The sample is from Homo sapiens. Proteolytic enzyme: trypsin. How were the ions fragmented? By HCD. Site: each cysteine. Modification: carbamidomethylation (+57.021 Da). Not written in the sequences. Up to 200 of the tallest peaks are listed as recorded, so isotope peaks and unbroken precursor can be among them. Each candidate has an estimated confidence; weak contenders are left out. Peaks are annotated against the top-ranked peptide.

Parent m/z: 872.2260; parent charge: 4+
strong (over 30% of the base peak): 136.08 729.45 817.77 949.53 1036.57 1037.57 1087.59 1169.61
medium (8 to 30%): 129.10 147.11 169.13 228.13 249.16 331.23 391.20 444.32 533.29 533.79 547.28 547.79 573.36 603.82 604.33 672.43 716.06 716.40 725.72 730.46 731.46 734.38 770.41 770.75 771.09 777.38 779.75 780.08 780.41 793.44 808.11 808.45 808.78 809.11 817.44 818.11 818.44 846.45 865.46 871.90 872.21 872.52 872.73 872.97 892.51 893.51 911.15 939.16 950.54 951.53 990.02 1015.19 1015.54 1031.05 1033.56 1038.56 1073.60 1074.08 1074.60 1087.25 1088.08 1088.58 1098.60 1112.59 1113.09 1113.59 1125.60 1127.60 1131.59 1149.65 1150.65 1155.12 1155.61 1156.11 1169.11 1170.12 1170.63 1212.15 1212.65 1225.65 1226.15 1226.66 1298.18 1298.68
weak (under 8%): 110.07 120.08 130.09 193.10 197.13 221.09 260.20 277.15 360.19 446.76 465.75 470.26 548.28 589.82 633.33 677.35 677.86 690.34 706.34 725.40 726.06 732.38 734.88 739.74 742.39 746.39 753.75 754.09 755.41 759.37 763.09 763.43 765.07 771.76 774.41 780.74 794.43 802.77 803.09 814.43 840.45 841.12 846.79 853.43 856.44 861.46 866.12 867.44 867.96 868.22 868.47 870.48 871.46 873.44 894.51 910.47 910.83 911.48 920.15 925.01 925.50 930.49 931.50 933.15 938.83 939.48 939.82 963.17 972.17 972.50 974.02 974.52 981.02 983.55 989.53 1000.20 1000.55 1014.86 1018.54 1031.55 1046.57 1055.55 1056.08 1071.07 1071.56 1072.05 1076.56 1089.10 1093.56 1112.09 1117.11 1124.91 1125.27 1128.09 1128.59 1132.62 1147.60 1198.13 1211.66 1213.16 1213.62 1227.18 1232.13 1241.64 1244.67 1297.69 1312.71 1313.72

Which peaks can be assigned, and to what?
y1 147.11
y2 260.20
y3 331.23
y4 444.32
y5 573.36
y6 672.43
y7 729.45
y8 892.51
y8^2 446.76
y9 949.53
y10 1036.57
y11 1149.65
y12 1312.71
b2 228.13
b3 391.20
b6 793.44
b7 930.49
b7^2 465.75
b8 1093.56
b8^2 547.28
b9^2 603.82
b10^2 677.35
b11^2 734.38
b14^2 925.01
b15^2 989.53
b17^2 1087.59
b17^3 725.40
b18^2 1169.11
b18^3 779.75
b19^2 1225.65
b19^3 817.44
b20^3 846.45
b21^2 1297.69
b21^3 865.46
b23^3 938.83
b25^3 1014.86
y1-H2O 129.10
y1-NH3 130.09
y11-NH3 1132.62
b15-NH3^2 981.02
prec-NH3^4 867.96
PV-CO internal 169.13
GY-CO internal 193.10
PV internal 197.13
GY internal 221.09
YI-CO internal 249.16
YI internal 277.15
PVY internal 360.19
imm. H 110.07
imm. F 120.08
imm. Y 136.08
b8^2 13C 547.79
b8^2 13C2 548.28
b9^2 13C 604.33
b10^2 13C 677.86
y7 13C 730.46
y7 13C2 731.46
b11^2 13C 734.88
b18^3 13C 780.08
b18^3 13C2 780.41
b18^3 13C3 780.74
b19^3 13C 817.77
b19^3 13C2 818.11
b19^3 13C3 818.44
b20^3 13C 846.79
y8 13C 893.51
y8 13C2 894.51
b14^2 13C 925.50
b7 13C 931.50
b23^3 13C 939.16
y9 13C 950.54
y10 13C 1037.57
b17^2 13C 1088.08
b17^2 13C2 1088.58
y11 13C 1150.65
b18^2 13C 1169.61
b18^2 13C2 1170.12
b18^2 13C3 1170.63
b19^2 13C 1226.15
b19^2 13C2 1226.66
b21^2 13C 1298.18
b21^2 13C2 1298.68
y12 13C 1313.72

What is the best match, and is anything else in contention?
  INYVFRHYIFNPRKEPVYLSGYGVELAIK	0.99

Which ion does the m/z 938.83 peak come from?
m/z 938.83 represents b23^3, namely the first 23 residues (INYVFRHYIFNPRKEPVYLSGYG), charge 3+.